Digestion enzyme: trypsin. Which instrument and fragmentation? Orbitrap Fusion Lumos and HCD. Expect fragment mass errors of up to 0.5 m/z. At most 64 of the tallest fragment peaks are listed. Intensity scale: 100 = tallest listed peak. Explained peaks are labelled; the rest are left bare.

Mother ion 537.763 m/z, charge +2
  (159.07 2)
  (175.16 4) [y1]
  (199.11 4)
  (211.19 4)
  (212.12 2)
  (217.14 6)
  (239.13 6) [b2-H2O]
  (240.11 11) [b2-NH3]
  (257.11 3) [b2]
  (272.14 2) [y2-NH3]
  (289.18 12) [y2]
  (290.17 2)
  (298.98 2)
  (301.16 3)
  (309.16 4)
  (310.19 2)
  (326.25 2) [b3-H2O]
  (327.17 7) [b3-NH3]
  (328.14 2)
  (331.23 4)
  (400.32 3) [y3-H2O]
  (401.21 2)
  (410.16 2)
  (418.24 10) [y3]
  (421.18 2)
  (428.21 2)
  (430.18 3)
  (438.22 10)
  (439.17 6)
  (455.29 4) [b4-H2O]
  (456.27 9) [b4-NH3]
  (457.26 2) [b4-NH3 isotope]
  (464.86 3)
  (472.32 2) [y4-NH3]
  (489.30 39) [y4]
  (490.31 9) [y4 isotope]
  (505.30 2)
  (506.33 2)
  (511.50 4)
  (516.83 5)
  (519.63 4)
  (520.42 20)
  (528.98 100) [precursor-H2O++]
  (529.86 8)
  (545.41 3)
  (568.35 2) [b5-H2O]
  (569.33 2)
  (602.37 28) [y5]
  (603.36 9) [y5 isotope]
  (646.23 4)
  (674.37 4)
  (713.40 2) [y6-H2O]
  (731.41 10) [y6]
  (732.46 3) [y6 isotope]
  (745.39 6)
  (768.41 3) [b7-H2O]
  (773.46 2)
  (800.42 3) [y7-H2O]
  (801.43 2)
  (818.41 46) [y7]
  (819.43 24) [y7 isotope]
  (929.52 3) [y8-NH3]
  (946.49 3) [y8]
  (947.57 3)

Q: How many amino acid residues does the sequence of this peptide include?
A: 9 residues.

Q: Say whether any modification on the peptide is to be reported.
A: No modifications to list.

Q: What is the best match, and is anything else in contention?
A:
1. QQSEIAENR (0.99)

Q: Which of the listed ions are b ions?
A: b2.